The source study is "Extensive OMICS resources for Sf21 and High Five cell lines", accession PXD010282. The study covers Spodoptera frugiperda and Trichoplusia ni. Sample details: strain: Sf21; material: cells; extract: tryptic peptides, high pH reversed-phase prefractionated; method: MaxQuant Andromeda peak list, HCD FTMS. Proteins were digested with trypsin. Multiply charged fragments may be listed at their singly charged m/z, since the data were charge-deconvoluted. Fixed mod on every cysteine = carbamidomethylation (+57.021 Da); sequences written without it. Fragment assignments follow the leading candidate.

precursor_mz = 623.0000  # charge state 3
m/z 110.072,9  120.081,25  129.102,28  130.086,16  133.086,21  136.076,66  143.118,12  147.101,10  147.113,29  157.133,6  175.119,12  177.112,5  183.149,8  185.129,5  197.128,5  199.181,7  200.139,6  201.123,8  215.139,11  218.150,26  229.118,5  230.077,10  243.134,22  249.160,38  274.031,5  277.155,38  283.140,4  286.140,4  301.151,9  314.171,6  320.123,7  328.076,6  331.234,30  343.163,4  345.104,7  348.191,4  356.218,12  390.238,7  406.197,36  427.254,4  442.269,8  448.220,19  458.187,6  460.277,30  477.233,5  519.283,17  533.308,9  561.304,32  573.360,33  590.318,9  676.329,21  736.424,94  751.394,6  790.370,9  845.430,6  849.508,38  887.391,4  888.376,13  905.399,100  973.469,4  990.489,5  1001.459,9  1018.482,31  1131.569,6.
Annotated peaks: 147.113 (y1 +K) | 218.150 (y2 +A) | 331.234 (y3 +L) | 460.277 (y4 +E) | 573.360 (y5 +L) | 736.424 (y6 +Y) | 849.508 (y7 +I) | 301.151 (b3 +KGD) | 448.220 (b4 +F) | 561.304 (b5 +I) | 676.329 (b6 +D) | 790.370 (b7 +N) | 905.399 (b8 +D) | 1018.482 (b9 +L) | 1131.569 (b10 +I) | 129.102 (y1-H2O) | 130.086 (y1-NH3) | 200.139 (y2-H2O) | 201.123 (y2-NH3) | 442.269 (y4-H2O) | 283.140 (b3-H2O) | 887.391 (b8-H2O) | 888.376 (b8-NH3) | 1001.459 (b9-NH3) | 533.308 (a5) | 990.489 (a9) | 157.133 (int(LA-CO)) | 185.129 (int(LA)) | 215.139 (int(LE-CO)) | 229.118 (int(ID)) | 230.077 (int(DN)) | 243.134 (int(LE)) | 249.160 (int(IY-CO)) | 277.155 (int(IY)) | 314.171 (int(ELA)) | 320.123 (int(GDF)) | 343.163 (int(IDN)) | 345.104 (int(DND)) | 356.218 (int(LEL)) | 390.238 (int(LIY)) | 406.197 (int(YLE)) | 427.254 (int(LELA)) | 458.187 (int(IDND)) | 519.283 (int(IYLE)) | 120.081 (F immonium) | 136.076 (Y immonium)
First choice: KGDFIDNDLIYLELAK
ID confidence: confident
Could also be: none found
Formula: C86H135N19O27
Theoretical neutral mass: 1865.9775 Da
Error: +0.4 ppm
Bonds covered: 13 of 15
From protein: Nitrilase and fragile histidine triad fusion protein NitFhit (LOC118280477, A0A9R0DJ56)
Location: 443-458
Protein's organism: Spodoptera frugiperda